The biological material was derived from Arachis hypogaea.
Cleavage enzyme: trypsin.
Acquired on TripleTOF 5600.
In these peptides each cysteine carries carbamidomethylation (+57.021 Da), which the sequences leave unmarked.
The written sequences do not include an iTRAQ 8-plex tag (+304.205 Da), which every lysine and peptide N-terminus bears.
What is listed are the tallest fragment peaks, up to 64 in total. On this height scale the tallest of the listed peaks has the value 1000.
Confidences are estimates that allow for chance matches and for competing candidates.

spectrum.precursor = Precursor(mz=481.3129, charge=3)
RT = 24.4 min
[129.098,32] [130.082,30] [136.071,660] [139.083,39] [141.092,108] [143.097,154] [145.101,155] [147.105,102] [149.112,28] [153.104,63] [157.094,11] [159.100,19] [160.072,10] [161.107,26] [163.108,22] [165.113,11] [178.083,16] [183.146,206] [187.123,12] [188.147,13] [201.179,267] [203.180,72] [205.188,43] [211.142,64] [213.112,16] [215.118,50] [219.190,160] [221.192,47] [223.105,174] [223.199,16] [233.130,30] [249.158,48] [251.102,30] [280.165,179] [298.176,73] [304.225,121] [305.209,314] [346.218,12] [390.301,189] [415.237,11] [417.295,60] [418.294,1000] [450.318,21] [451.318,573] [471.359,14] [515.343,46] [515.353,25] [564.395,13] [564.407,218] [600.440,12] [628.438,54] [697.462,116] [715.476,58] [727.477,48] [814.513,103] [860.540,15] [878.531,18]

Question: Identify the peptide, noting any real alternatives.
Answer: IPISYIK
Confidence: almost certain, 99%

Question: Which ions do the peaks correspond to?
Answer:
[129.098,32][n/a] [130.082,30][n/a] [136.071,660][n/a] [139.083,39][n/a] [141.092,108][n/a] [143.097,154][n/a] [145.101,155][n/a] [147.105,102][n/a] [149.112,28][n/a] [153.104,63][n/a] [157.094,11][n/a] [159.100,19][n/a] [160.072,10][n/a] [161.107,26][n/a] [163.108,22][n/a] [165.113,11][n/a] [178.083,16][n/a] [183.146,206][n/a] [187.123,12][n/a] [188.147,13][n/a] [201.179,267][n/a] [203.180,72][n/a] [205.188,43][n/a] [211.142,64][n/a] [213.112,16][n/a] [215.118,50][n/a] [219.190,160][n/a] [221.192,47][n/a] [223.105,174][n/a] [223.199,16][n/a] [233.130,30][n/a] [249.158,48][n/a] [251.102,30][n/a] [280.165,179][n/a] [298.176,73][int(PIS)] [304.225,121][n/a] [305.209,314][n/a] [346.218,12][n/a] [390.301,189][a(1)] [415.237,11][n/a] [417.295,60][n/a] [418.294,1000][b(1)] [450.318,21][n/a] [451.318,573][y(1)] [471.359,14][n/a] [515.343,46][n/a] [515.353,25][b(2)] [564.395,13][n/a] [564.407,218][y(2)] [600.440,12][a(3)] [628.438,54][b(3)] [697.462,116][b(4)-H2O] [715.476,58][b(4)] [727.477,48][y(3)] [814.513,103][y(4)] [860.540,15][b(5)-H2O] [878.531,18][b(5)]

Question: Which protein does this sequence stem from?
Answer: Ribulose bisphosphate carboxylase large chain (Ahy_A09g044407, A0A445BK17), residues 104 to 110 (shared; other genes: 8).